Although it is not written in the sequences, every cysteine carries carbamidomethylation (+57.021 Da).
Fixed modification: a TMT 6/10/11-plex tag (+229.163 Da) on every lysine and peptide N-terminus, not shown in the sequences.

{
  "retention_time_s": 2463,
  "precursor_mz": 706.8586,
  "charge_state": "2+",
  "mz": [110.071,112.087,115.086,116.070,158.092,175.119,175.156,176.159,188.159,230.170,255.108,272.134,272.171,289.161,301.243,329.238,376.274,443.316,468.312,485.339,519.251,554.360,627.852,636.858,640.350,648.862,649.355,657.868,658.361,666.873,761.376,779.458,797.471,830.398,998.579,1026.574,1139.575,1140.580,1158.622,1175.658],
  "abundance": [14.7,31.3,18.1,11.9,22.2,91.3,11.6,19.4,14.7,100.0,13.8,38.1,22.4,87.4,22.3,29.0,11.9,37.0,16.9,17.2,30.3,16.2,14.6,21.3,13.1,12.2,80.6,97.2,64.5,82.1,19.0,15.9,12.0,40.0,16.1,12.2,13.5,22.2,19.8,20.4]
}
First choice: VRS(+79.97)LETENR (confidence 95%)
Modified residues: phosphorylation on S3
Calculated monoisotopic mass: 1411.7023 Da
Cleavages seen: 6 of 8
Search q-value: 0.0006
Protein: Keratin, type I cytoskeletal 18 (KRT18, P05783)
Protein's organism: Homo sapiens
Neutral mass: 1411.703 Da
Order not shown by the fragments: L4-E5, T6-E7
Peak assignments: imm. R-NH3 112.087 | y1-NH3 158.092 | y1 175.119 | cleaved tag 230.170 | y2-NH3 272.134 | y2 289.161 | a1 301.243 | b1 329.238 | b2-NH3 468.312 | b2 485.339 | y4 519.251 | b3-H3PO4 554.360 | parent-H3PO4++ 657.868 | y6 761.376 | y7-H3PO4 830.398 | b7-H3PO4 1026.574

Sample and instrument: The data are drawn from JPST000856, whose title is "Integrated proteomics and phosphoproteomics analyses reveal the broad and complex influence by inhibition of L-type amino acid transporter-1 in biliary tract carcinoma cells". Sample origin: Homo sapiens. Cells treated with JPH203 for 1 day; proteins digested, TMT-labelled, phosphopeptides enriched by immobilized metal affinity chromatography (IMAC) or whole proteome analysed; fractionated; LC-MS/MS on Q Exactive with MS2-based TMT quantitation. Proteolysis was carried out with trypsin. Spectra were acquired on Q Exactive.